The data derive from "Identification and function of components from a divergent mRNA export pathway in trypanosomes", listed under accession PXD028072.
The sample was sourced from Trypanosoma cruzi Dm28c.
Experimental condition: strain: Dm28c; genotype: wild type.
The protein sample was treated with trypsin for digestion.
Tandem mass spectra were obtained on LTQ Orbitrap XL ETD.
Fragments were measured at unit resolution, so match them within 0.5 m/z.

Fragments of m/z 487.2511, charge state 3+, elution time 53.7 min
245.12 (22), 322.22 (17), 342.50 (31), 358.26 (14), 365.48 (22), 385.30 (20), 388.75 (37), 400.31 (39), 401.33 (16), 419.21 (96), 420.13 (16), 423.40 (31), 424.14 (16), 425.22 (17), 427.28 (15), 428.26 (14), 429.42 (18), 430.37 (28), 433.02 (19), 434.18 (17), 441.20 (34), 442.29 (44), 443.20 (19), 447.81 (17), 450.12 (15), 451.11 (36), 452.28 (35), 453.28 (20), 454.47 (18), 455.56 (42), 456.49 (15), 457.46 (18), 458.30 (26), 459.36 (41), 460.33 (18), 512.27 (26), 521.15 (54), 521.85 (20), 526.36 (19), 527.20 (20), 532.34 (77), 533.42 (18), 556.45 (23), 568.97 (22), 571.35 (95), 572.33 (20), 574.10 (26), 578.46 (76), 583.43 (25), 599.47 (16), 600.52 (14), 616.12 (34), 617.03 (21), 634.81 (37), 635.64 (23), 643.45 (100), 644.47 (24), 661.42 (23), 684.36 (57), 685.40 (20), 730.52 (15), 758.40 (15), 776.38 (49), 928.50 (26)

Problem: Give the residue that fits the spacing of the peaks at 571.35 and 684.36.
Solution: With a residue mass of 113.08, leucine or isoleucine (L/I) matches the gap of 113.01.

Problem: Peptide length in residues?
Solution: Residues: 12.

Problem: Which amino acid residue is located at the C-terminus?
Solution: It is arginine (R).

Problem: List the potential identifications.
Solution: RVSDLLDELDER
Confidence: confident

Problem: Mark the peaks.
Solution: 419.21 is y3, 532.34 is y4, 661.42 is y5, 776.38 is y6, 388.75 is y6^2+, 458.30 is b4, 571.35 is b5, 684.36 is b6, 400.31 is b7^2+, 928.50 is b8, 521.15 is b9^2+, 643.45 is b11^2+, 441.20 is b4-NH3, 420.13 is y3 isotope, 533.42 is y4 isotope, 572.33 is b5 isotope, 685.40 is b6 isotope

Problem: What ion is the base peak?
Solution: The ion b11^2+ accounts for m/z 643.45: the first 11 residues (RVSDLLDELDE), charge 2+.